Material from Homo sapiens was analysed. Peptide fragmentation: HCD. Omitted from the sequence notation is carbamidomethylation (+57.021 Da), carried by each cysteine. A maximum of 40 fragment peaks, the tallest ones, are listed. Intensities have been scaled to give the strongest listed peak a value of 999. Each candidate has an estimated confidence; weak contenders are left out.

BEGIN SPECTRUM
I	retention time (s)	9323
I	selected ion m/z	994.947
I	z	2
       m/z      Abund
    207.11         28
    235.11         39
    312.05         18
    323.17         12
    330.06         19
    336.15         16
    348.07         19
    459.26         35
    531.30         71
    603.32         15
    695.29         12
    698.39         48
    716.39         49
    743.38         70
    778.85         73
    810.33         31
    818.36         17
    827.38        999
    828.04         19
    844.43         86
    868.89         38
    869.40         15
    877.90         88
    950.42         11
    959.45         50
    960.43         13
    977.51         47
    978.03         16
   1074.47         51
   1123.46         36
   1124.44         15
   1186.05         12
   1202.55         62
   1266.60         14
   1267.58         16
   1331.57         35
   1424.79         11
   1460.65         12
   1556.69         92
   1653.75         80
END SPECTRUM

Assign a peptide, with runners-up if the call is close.
1. AYTPPQEQDDTPDWVAR [99%]

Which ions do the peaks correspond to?
207.11 -> a2; 235.11 -> b2; 323.17 -> internal PPQ; 336.15 -> b3; 531.30 -> y4; 695.29 -> internal PPQEQD; 743.38 -> y6; 778.85 -> y13(2+); 818.36 -> y14-H2O(2+); 827.38 -> y14(2+); 844.43 -> y7; 868.89 -> y15-H2O(2+); 869.40 -> y15-NH3(2+); 877.90 -> y15(2+); 950.42 -> y16-H2O(2+); 959.45 -> y8; 1074.47 -> y9; 1202.55 -> y10; 1331.57 -> y11; 1556.69 -> y13; 1653.75 -> y14